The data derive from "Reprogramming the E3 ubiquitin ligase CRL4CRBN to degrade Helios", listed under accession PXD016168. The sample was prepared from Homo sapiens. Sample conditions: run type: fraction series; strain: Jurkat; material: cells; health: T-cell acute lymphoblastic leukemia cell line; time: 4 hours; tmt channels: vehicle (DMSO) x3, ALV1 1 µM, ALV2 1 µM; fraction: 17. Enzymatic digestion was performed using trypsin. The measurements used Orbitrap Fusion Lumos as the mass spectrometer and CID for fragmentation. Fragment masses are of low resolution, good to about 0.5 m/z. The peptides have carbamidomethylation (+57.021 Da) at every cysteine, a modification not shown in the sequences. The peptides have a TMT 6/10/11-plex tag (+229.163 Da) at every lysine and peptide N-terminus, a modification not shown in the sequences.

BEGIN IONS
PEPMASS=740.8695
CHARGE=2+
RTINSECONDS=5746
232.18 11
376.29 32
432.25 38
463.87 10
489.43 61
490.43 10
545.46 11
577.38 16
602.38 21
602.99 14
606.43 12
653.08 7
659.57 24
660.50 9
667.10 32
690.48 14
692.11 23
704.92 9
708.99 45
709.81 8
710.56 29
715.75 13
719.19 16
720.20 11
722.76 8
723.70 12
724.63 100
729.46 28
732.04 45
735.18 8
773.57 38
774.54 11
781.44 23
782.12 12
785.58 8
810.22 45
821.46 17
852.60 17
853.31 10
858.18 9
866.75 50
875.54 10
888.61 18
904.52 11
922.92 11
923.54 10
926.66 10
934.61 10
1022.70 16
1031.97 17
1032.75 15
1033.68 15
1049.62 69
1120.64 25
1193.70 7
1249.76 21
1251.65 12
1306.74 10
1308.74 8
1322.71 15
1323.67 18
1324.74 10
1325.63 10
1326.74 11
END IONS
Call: MSEIMIDAEGR [very strong, 99%]
Modified residues: only the fixed ones | Elemental formula: C58[13C]4H106N15[15N]O21S2 | Monoisotopic mass: 1479.7264 Da | Share of listed intensity explained: 24% | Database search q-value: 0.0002 | Protein's organism: Homo sapiens | Neutral mass: 1479.724 Da | Stretches of unproven order: M1-S2, A8-E9
Annotated peaks: 232.18 [y2] | 432.25 [y4] | 577.38 [b3] | 690.48 [b4] | 732.04 [precursor-18(2+)] | 821.46 [b5] | 904.52 [y8] | 934.61 [b6] | 1033.68 [y9] | 1049.62 [b7] | 1120.64 [y10 or b8] | 1249.76 [b9] | 1306.74 [b10]